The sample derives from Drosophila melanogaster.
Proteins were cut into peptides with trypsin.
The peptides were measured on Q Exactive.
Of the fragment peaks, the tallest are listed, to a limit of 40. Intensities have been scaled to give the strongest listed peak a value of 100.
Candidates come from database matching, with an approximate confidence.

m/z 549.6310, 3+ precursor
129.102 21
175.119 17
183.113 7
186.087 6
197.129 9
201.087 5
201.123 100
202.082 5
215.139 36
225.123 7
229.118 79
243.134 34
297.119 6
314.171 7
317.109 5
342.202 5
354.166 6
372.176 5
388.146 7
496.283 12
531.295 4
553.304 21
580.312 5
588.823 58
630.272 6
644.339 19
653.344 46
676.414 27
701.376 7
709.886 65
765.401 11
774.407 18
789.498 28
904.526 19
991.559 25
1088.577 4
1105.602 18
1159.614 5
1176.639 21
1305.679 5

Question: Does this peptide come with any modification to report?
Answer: No, none.

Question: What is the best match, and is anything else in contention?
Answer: VELEANSDLKPYLR
Probability: 99%

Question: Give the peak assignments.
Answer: y1+ at 175.119; y5+ at 676.414; y6+ at 789.498; y7+ at 904.526; y8+ at 991.559; y8++ at 496.283; y9+ at 1105.602; y9++ at 553.304; y10+ at 1176.639; y10++ at 588.823; y11+ at 1305.679; y11++ at 653.344; y12++ at 709.886; y13++ at 774.407; b2+ at 229.118; b3+ at 342.202; y4-NH3+ at 531.295; y9-NH3+ at 1088.577; y10-NH3+ at 1159.614; y10-NH3++ at 580.312; y11-H2O++ at 644.339; y12-NH3++ at 701.376; y13-H2O++ at 765.401; a2+ at 201.123; internal AN at 186.087; internal EA at 201.087; internal NS at 202.082; internal EL-CO at 215.139; internal EL-H2O at 225.123; internal EL at 243.134; internal LEA at 314.171; internal NSD at 317.109; internal ELE-H2O at 354.166; internal ELE at 372.176; internal ANSD at 388.146

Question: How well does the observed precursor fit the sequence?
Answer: The theoretical m/z is 549.6298, which gives an error of +2.2 ppm.

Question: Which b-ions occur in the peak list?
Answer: b2 and b3.

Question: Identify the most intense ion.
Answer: mz=201.123; ion=a2+; description=the first 2 residues (VE), charge 1+, minus CO

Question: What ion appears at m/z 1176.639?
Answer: At m/z 1176.639: y10+, corresponding to the last 10 residues (ANSDLKPYLR), charge 1+.